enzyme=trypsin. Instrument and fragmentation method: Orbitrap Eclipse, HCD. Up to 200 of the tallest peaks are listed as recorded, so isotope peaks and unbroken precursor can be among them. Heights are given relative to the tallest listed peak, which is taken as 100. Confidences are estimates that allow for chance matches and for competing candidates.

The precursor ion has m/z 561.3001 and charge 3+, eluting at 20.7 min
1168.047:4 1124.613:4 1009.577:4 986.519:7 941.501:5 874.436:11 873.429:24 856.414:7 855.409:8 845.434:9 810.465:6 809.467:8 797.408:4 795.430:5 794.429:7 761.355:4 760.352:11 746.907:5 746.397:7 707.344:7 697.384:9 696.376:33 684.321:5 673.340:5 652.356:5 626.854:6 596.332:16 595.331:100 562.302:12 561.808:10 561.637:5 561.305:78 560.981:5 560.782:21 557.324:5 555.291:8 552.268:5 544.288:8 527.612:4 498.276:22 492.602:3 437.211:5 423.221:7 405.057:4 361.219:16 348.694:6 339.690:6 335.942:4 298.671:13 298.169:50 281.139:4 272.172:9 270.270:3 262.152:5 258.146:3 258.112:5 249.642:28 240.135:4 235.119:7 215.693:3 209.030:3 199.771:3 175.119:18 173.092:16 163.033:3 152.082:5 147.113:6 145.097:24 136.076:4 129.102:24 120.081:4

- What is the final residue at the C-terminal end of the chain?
  The residue is arginine (R).

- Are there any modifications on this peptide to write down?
  No reportable modification.

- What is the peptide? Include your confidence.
  * TAQEKDSLITPHVSR (99%)

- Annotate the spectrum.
  175.12 -> y1; 262.15 -> y2; 361.22 -> y3; 498.28 -> y4; 249.64 -> y4^2; 595.33 -> y5; 298.17 -> y5^2; 696.38 -> y6; 348.69 -> y6^2; 809.47 -> y7; 1009.58 -> y9; 1124.61 -> y10; 626.85 -> y11^2; 173.09 -> b2; 760.35 -> b7; 873.43 -> b8; 986.52 -> b9; 544.29 -> b10^2; 339.69 -> y6-18^2; 746.40 -> y13-18^2; 855.41 -> b8-18; 145.10 -> a2; 845.43 -> a8; 555.29 -> precursor-18^3; 235.12 -> int. PH; 240.14 -> int. EK-18; 258.15 -> int. EK; 298.67 -> y5^2 13C; 596.33 -> y5 13C; 697.38 -> y6 13C; 761.36 -> b7 13C; 810.47 -> y7 13C; 856.41 -> b8-18 13C; 874.44 -> b8 13C

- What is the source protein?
  RANBP2-like and GRIP domain-containing protein 1 (RGPD1, P0DJD0), residues 1450 to 1464 (shared; other genes: 6).

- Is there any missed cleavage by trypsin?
  Total missed: 1 (after K5).

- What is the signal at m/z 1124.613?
  It is y10 at m/z 1124.613: the last 10 residues (DSLITPHVSR), charge 1+.